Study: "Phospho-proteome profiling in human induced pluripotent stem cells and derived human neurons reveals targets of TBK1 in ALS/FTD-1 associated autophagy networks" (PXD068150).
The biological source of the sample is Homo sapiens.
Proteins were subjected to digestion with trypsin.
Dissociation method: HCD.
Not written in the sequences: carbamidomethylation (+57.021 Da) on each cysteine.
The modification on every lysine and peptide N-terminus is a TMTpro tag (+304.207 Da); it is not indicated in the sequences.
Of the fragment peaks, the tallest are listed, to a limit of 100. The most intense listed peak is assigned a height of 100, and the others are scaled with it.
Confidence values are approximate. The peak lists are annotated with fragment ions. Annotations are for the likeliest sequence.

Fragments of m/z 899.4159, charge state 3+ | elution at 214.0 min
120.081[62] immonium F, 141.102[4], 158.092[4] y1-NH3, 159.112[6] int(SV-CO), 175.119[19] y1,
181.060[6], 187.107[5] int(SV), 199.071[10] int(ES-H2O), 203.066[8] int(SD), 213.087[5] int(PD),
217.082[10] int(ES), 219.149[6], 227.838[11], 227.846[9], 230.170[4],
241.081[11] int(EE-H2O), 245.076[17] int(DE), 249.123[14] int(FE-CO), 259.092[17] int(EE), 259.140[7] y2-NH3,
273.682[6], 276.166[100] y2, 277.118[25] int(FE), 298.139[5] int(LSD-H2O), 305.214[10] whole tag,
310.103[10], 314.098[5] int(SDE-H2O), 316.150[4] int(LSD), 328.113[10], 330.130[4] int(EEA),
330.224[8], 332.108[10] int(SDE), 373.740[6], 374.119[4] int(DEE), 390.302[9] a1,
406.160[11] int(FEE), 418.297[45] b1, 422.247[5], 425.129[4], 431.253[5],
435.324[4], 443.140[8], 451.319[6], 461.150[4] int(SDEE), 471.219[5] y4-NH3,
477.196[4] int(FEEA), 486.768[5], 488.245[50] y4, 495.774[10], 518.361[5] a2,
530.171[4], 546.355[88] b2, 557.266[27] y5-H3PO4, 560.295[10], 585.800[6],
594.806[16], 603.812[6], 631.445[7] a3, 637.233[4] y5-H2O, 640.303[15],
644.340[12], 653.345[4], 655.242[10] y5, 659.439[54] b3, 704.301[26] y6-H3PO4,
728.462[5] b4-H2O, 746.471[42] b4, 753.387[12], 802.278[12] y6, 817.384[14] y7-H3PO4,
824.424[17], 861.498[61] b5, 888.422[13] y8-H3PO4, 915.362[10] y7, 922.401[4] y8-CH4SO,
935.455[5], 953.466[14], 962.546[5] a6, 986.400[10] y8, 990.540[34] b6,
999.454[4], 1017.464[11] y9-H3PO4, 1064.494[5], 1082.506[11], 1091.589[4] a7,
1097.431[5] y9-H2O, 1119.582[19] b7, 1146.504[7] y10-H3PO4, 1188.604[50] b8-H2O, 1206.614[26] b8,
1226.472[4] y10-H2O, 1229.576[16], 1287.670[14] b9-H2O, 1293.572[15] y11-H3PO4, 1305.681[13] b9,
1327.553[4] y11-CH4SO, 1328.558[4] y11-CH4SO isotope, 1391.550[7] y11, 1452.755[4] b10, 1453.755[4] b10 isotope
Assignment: LQLSDEESVFEEALM[+15.9949]S[+79.9663]PDTR (99%)
Modified residues: oxidation on M15 and phosphorylation on S16; Error: -0.1 ppm; Intensity explained: 80%; Bonds covered: 17 of 19; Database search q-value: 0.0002; Protein match: Pleckstrin homology-like domain family B member 2 (PHLDB2, Q86SQ0); Residues: 486-505; Species: Homo sapiens; Neutral mass: 2695.226 Da; Residues whose order the peaks leave open: P17-D18